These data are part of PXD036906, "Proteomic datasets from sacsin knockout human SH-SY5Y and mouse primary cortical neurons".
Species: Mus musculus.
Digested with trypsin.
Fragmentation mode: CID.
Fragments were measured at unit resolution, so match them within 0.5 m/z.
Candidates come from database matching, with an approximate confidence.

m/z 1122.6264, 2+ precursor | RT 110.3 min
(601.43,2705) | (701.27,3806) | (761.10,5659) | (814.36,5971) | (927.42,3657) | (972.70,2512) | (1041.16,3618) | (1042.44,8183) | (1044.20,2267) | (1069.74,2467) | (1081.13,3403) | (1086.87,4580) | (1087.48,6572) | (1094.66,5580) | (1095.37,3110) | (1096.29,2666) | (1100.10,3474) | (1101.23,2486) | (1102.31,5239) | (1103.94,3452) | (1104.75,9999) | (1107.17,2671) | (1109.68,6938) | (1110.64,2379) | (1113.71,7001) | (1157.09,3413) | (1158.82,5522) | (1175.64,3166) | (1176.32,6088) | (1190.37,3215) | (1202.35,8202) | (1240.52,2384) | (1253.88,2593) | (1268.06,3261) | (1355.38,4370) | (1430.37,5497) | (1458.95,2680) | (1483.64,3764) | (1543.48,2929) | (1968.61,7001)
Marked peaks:
761.10 y6
1202.35 y10
1430.37 y12 +LD
1543.48 y13 +I
701.27 b5
814.36 b6 +I
927.42 b7 +L
1042.44 b8 +D
1355.38 b11 +SLL
1483.64 b12 +Q
1968.61 b16
601.43 y10²⁺ or y5
1113.71 prec-H2O²⁺
Match: (tmt)-SVATLILDSLLQC(cam)PIDTR
How sure: fairly confident
Modifications: a TMT 6/10/11-plex tag on the N-terminus and carbamidomethylation on C13
Molecular formula: C95[13C]4H171N24[15N]O31S
Calculated mass: 2243.2398 Da
Precursor error: -0.7 ppm
Matched intensity: 39%
Cleavages seen: 7 of 17
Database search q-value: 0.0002
Protein match: Actin-related protein 10 (Actr10, Q9QZB7)
Position in protein: 279-296
Residues whose order the peaks leave open: S1-L5, S9-L11, C13-D16, T17-R18